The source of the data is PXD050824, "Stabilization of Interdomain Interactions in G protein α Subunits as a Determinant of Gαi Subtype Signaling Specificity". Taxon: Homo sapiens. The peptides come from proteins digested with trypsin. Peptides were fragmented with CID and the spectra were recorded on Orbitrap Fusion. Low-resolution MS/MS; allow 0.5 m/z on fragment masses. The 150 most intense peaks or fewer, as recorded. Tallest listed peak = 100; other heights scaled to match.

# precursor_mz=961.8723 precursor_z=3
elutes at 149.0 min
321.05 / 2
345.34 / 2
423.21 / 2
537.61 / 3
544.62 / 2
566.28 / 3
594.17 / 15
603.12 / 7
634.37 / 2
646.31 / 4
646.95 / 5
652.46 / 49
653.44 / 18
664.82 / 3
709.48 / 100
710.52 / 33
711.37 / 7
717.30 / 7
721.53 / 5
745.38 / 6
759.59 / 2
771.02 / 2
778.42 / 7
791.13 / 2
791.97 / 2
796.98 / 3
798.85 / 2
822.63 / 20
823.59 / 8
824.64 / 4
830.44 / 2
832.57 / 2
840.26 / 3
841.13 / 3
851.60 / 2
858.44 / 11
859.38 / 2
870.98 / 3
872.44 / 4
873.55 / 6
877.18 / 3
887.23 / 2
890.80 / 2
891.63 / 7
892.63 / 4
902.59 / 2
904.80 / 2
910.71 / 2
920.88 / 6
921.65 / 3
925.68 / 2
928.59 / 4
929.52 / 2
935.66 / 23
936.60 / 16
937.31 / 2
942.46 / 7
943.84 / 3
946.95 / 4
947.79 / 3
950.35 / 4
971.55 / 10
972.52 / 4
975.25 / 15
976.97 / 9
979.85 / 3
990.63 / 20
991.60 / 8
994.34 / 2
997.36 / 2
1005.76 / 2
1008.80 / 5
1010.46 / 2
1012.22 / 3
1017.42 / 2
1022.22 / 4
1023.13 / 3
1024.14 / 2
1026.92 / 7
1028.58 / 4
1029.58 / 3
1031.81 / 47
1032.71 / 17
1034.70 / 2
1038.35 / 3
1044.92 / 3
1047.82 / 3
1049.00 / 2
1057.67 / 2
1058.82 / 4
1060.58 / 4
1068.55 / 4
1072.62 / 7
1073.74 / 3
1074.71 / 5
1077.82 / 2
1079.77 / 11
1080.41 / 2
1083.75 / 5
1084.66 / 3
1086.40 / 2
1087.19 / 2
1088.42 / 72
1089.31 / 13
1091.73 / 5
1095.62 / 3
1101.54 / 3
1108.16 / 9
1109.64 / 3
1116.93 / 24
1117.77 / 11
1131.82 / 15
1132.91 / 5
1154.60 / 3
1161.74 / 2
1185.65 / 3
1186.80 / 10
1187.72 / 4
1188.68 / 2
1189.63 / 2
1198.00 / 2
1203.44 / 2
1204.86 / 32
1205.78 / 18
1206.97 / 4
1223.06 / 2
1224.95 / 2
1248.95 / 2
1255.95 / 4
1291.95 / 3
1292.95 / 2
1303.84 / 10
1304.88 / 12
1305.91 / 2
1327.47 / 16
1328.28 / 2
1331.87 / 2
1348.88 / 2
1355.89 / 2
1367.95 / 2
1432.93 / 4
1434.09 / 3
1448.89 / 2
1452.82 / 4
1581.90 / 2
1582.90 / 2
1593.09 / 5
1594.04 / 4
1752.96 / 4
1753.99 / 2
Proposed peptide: (+229.16)-FSSAVGLVTIVEC(+57.02)C(+57.02)PVLLGPPLLGR
Estimated confidence: 99%
Not ruled out: nothing close
PTMs: a TMT 6/10/11-plex tag on the N-terminus, carbamidomethylation on C13 and carbamidomethylation on C14 | Theoretical neutral mass: 2882.5965 Da | Intensity explained: 56% | Bond coverage: 13 of 24 | From protein: Monocarboxylate transporter 1 (SLC16A1, P53985) | Location: 387-411 | Neutral mass: 2882.595 Da
Interpreted peaks:
652.46  y6
653.44  y6 isotope
709.48  y7
710.52  y7 isotope
721.53  b5
778.42  b6
791.13  y14++
796.98  b13++
822.63  y8
823.59  y8 isotope
873.55  b7-H2O
891.63  b7
892.63  b7 isotope
935.66  y9
936.60  y9 isotope
975.25  b16++
990.63  b8
991.60  b8 isotope
1031.81  b17++
1088.42  b18++
1091.73  b9
1116.93  b19++
1131.82  y11
1132.91  y11 isotope
1186.80  b10-H2O
1187.72  b10-H2O isotope
1204.86  b10 or b21-H2O++
1291.95  y12
1292.95  y12 isotope
1303.84  b11
1432.93  b12
1434.09  b12 isotope
1752.96  b14
1753.99  b14 isotope